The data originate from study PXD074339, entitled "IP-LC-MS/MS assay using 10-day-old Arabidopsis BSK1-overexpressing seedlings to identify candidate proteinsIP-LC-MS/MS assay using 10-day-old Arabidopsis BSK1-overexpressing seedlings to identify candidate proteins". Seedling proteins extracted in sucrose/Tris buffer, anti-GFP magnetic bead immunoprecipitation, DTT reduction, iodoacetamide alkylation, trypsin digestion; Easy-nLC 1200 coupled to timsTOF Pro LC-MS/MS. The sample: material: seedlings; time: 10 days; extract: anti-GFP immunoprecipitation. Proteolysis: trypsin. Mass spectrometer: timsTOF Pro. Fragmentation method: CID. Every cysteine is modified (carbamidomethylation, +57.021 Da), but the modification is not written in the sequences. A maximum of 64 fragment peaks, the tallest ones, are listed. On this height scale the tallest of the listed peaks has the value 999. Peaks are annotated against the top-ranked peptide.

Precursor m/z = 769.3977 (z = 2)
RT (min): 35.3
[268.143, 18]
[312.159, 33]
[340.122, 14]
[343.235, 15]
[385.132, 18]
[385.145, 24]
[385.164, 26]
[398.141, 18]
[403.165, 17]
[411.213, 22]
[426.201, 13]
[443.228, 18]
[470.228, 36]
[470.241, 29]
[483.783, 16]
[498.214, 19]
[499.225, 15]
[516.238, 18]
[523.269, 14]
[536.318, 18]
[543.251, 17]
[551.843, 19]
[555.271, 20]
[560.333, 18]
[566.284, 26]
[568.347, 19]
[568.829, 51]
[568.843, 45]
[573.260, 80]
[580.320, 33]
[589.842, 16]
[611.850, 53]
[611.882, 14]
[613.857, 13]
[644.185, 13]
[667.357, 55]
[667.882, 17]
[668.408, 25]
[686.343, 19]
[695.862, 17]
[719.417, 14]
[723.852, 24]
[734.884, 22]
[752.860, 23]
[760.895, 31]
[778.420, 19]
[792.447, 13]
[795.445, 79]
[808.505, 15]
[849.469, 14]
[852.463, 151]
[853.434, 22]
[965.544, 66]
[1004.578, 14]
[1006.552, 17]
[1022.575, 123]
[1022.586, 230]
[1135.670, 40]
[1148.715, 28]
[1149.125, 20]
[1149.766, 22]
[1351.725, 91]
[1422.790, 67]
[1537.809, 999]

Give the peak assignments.
y4 = 580.32 | y6 +KS = 795.45 | y7 +G = 852.46 | y8 +L = 965.54 | y9 +G = 1022.58 | y10 +L = 1135.67 | y11 2+ +S = 611.85 | y12 +E = 1351.73 | y13 +A = 1422.79 | b5 = 516.24 | b6 +G = 573.26 | b7 +L = 686.34 | y6-NH3 = 778.42 | y9-H2O = 1004.58 | y12-H2O 2+ = 667.36 | b4-H2O = 385.13 | b5-H2O = 498.21 | b9-H2O = 853.43 | parent-NH3 2+ = 760.90 | parent = 1537.81

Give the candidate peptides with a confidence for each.
DAESLGLGKSYLER (0.99)